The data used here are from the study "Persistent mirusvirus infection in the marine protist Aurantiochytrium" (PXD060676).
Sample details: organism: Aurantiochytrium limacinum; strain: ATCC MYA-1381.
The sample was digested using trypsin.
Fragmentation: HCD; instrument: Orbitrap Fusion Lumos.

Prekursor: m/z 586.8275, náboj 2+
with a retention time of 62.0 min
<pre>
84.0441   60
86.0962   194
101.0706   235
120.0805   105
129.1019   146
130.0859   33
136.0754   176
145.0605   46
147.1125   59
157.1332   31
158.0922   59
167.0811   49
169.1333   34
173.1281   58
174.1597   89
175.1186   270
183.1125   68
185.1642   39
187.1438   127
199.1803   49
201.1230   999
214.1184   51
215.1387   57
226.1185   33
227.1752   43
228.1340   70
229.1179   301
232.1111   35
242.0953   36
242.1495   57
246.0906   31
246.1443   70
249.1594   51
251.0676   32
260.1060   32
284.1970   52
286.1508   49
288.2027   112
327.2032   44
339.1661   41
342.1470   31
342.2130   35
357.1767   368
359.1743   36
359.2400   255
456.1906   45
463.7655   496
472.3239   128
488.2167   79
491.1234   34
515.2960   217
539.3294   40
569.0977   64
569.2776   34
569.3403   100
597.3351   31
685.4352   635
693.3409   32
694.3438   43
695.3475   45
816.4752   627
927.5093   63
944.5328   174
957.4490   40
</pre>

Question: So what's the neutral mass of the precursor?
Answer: 1171.640 Da, where the mass equals 2 times (m/z − 1.00728).

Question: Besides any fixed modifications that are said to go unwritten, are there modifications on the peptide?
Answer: No modification to report.

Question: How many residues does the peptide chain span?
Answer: 10 residues.

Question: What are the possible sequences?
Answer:
#1 DLQMVNIAIR (high)

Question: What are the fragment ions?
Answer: [(84.0441, "imm Q-NH3"), (86.0962, "imm L/I"), (101.0706, "imm Q"), (158.0922, "y1-NH3"), (175.1186, "y1"), (201.1230, "a2"), (214.1184, "VN internal"), (228.1340, "NI internal"), (229.1179, "b2"), (232.1111, "QM-CO internal"), (242.1495, "LQ internal"), (260.1060, "QM internal"), (288.2027, "y2"), (327.2032, "VNI internal"), (339.1661, "b3-H2O"), (342.2130, "y3-NH3"), (357.1767, "b3"), (359.1743, "QMV internal"), (359.2400, "y3"), (472.3239, "y4"), (488.2167, "b4"), (569.2776, "b5-H2O"), (569.3403, "y5-NH3"), (685.4352, "y6"), (816.4752, "y7"), (927.5093, "y8-NH3"), (944.5328, "y8")]

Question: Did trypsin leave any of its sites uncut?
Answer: It has none.